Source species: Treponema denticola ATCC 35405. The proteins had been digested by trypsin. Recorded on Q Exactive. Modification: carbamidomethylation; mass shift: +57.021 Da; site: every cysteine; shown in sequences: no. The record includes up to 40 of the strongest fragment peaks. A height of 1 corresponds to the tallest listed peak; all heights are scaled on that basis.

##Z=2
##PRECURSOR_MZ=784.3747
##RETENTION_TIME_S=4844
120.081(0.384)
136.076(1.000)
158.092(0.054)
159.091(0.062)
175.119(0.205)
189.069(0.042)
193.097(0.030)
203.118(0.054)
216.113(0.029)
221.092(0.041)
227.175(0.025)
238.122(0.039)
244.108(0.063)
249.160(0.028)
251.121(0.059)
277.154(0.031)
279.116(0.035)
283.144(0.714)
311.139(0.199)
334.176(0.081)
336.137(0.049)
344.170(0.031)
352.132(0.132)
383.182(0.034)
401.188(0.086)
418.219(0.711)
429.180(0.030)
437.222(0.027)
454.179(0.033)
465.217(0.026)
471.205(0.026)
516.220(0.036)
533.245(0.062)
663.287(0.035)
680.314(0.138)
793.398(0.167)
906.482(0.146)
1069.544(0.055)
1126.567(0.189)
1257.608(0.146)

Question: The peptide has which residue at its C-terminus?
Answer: Arginine, symbol R.

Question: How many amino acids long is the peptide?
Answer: Number of residues: 12.

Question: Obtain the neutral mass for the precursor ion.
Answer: Applying (m/z − 1.00728) × 2 yields 1566.735 Da.

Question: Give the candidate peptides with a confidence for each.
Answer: YFMGYLLFDGWR (prob. 99%)

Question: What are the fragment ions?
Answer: 136.076 -> Y immonium, 283.144 -> a2, 418.219 -> y3, 120.081 -> F immonium, 175.119 -> y1, 311.139 -> b2, 1126.567 -> y9, 793.398 -> y6, 906.482 -> y7, 1257.608 -> y10, 680.314 -> y5, 352.132 -> int(MGY), 401.188 -> y3-17, 334.176 -> int(GYL), 244.108 -> int(GW), 159.091 -> W immonium, 533.245 -> y4, 251.121 -> int(FM-28), 1069.544 -> y8, 158.092 -> y1-17, 336.137 -> int(FMG), 189.069 -> int(MG), 221.092 -> int(GY), 516.220 -> y4-17, 279.116 -> int(FM), 663.287 -> y5-17, 344.170 -> y2-17, 277.154 -> int(YL), 193.097 -> int(GY-28), 216.113 -> int(GW-28), 249.160 -> int(YL-28), 465.217 -> int(MGYL), 227.175 -> int(LL)

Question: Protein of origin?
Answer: Flagellar filament outer layer protein (flaA, Q73M00), residues 212 to 223.

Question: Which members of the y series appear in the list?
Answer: y1, y3, y4, y5, y6, y7, y8, y9 and y10.

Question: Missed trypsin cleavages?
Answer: The peptide contains none.